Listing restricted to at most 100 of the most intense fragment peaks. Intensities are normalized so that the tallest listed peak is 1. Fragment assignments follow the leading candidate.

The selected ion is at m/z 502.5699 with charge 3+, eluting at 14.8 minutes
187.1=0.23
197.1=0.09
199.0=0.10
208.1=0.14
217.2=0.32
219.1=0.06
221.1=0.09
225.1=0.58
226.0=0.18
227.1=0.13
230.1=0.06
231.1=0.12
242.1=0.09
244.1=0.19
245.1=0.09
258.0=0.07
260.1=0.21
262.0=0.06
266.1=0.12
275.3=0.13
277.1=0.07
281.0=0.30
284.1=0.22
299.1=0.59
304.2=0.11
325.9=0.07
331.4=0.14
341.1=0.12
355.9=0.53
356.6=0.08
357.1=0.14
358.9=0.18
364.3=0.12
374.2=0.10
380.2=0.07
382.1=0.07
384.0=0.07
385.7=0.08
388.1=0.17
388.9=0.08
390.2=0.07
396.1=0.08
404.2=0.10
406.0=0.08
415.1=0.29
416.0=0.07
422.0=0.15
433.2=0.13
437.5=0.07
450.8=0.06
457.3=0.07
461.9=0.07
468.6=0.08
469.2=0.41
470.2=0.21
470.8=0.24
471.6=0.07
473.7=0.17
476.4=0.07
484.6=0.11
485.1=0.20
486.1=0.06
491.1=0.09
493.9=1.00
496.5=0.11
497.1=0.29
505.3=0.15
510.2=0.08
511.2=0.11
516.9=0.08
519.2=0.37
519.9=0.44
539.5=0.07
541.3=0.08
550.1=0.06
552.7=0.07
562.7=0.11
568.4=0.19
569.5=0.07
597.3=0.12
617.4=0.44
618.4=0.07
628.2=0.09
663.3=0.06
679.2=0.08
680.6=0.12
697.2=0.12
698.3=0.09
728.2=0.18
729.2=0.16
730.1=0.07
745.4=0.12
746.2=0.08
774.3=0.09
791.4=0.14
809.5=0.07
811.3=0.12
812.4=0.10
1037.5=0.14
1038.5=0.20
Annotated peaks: {"y2": 284.1, "y4": 568.4, "y5": 697.2, "y6": 811.3, "y7²⁺": 470.8, "y8": 1037.5, "y8²⁺": 519.2, "b2": 225.1, "b3": 355.9, "b4": 469.2, "b7": 809.5, "y2-H2O": 266.1, "a2": 197.1, "y4 13C": 569.5}
Sequence: SHMIPENEFHHK, probability 99%
Formula: C66H96N20O19S; Mass error: -0.2 ppm; Matched intensity: 22%; Cleavages seen: 8 of 11; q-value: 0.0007; Protein match: THO complex subunit 2 (Thoc2, B1AZI6); Location: 1178-1189; Protein's organism: Mus musculus; Order taken from the database: S1-H2, F9-H10, H11-K12

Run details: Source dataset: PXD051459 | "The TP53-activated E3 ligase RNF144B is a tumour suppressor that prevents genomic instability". The sample is from Mus musculus. Sample conditions: material: oncogene-expressing (E1A, HRas G12V) mouse embryonic fibroblasts; genotype: Rnf144b knockdown (shRNA); medium: DMEM with 10% FBS. Protease: trypsin. Instrument: Orbitrap Eclipse (fragmentation by HCD). Low-resolution MS/MS; allow 0.5 m/z on fragment masses.